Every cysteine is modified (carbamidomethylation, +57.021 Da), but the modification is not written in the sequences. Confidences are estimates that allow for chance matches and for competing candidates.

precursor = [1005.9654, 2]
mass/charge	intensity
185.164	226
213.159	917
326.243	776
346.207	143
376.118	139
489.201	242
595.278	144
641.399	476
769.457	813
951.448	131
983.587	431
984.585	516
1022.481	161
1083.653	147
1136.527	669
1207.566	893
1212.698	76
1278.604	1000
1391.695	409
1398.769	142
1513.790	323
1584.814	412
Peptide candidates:
1. MLDEMLAANAEQVEQYR (99%)
Molecular formula: C84H135N23O30S2 | Error: -1.2 ppm | Backbone bonds with an ion: 8 of 16 | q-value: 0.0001 | From protein: Aspartyl/glutamyl-tRNA(Asn/Gln) amidotransferase subunit B (gatB, Q88PC0) | Residues: 424-440 | Neutral mass: 2009.916 Da | Residues whose order the peaks leave open: M1-E4, E11-V13, E14-R17
Annotation: int DEM (376.118); b4 (489.201); y4 (595.278); y7 (951.448); y8 (1022.481); y9 (1136.527); y10 (1207.566); y11 (1278.604); y12 (1391.695)

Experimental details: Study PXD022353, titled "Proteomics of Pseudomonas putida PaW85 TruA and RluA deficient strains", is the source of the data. Sampled organism(s): Pseudomonas putida KT2440. Sample conditions: strain: PaW85 (KT2440 isogenic); material: whole cells; genotype: wild type; medium: M9 glucose + casamino acids; time: mid-log phase. The digest was prepared with trypsin. For these measurements the instrument was LTQ Orbitrap XL.